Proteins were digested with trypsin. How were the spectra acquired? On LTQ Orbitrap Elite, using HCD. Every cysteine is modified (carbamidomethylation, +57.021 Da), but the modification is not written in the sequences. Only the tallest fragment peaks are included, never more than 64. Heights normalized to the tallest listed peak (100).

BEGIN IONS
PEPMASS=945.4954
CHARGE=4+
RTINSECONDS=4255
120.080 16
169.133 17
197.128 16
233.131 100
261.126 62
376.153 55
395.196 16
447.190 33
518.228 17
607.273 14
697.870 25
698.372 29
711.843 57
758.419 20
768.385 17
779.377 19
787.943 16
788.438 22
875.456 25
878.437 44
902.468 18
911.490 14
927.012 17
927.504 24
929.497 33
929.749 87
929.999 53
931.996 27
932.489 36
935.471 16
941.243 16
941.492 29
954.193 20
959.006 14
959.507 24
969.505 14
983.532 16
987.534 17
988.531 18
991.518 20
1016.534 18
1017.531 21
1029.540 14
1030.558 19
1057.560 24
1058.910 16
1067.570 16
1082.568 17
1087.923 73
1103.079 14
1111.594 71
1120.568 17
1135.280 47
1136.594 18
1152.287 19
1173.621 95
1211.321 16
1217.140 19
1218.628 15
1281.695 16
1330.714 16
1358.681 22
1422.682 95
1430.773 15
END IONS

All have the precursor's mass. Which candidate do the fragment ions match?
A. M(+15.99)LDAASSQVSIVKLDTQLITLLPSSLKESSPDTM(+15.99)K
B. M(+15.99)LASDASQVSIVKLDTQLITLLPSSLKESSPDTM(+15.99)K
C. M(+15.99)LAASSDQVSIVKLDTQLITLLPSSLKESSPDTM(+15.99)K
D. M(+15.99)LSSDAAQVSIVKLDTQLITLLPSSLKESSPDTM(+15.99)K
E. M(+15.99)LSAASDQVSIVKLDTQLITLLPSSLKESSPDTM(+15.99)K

A, M(+15.99)LDAASSQVSIVKLDTQLITLLPSSLKESSPDTM(+15.99)K.

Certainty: very high, 99%
Fragment annotation: 395.20 [y3] | 607.27 [y5] | 1422.68 [y13] | 711.84 [y13(2+)] | 768.39 [y14(2+)] | 875.46 [y16(2+)] | 932.00 [y17(2+)] | 988.53 [y18(2+)] | 1103.08 [y20(2+)] | 1217.14 [y22(2+)] | 1330.71 [y24(2+)] | 1430.77 [y26(2+)] | 954.19 [y26(3+)] | 1058.91 [y29(3+)] | 1087.92 [y30(3+)] | 1111.59 [y31(3+)] | 1135.28 [y32(3+)] | 1173.62 [y33(3+)] | 1211.32 [y34(3+)] | 261.13 [b2] | 376.15 [b3] | 447.19 [b4] | 518.23 [b5] | 902.47 [b17(2+)] | 959.01 [b18(2+)] | 1358.68 [y13-CH4SO] | 197.13 [b2-CH4SO] | 1057.56 [b20-NH3(2+)] | 233.13 [a2] | 929.50 [parent-CH4SO(4+)] | 941.24 [parent-NH3(4+)] | 929.75 [parent-CH4SO(4+) isotope] | 930.00 [parent-CH4SO(4+) 2nd isotope] | 932.49 [y17(2+) isotope] | 941.49 [parent-NH3(4+) isotope] | 959.51 [b18(2+) isotope]